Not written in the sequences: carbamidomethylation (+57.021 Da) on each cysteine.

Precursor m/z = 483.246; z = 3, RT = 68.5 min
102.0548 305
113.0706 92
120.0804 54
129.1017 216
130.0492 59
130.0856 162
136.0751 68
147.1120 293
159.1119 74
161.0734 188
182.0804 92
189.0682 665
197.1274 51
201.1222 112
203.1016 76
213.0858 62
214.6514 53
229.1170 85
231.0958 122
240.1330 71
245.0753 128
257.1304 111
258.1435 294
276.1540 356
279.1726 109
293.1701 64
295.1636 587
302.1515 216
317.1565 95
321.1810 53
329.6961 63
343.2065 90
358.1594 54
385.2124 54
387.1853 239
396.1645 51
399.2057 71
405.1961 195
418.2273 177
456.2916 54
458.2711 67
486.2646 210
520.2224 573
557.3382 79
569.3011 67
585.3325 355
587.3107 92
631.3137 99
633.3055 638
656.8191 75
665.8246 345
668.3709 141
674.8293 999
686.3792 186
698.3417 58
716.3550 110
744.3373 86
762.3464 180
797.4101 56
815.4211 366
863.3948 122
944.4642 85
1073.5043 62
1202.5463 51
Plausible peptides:
#1 VSRLETELDEEK, 0.99
Modified residues: none | Molecular formula: C60H102N16O25 | Taxon: Homo sapiens | Observed mass: 1446.716 Da
Peak labels:
674.83,y11++
633.31,y5
520.22,y4
815.42,b7
276.15,y2
585.33,b5
665.82,y11-H2O++
102.05,immonium E
258.14,y2-H2O
147.11,y1
387.19,y3-H2O
129.10,y1-H2O
486.26,SRLE internal
405.20,y3
686.38,b6
762.35,y6
130.09,y1-NH3
668.37,b6-H2O
245.08,DE internal
231.10,ET internal
863.39,y7
201.12,LD-CO internal
631.31,y10++
317.16,y5++
343.21,b3
744.34,y6-H2O
229.12,LD internal
557.34,a5
203.10,y3++
159.11,a2
399.21,b7-H2O++
293.17,b5++
213.09,ET-H2O internal
797.41,b7-H2O
456.29,b4
358.16,ELD internal

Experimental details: The sample under study is from Homo sapiens. The sample: material: colorectal tissue, microdissected cells (FFPE); clinical group: adenoma. The digest was prepared with trypsin. Precursors were fragmented using HCD.